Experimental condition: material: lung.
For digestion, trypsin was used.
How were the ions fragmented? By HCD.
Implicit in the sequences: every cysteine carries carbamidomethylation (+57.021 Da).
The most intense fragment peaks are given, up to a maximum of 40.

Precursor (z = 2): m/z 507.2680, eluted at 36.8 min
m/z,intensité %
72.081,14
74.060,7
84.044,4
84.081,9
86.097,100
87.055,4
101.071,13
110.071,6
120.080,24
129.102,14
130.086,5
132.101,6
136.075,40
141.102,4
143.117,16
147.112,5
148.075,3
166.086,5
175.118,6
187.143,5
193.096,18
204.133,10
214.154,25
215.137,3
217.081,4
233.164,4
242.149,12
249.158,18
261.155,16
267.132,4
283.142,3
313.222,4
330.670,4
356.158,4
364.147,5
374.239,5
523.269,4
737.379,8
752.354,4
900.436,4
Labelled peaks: none made
Interpretation: unknown
Precursor neutral mass: 1012.521 Da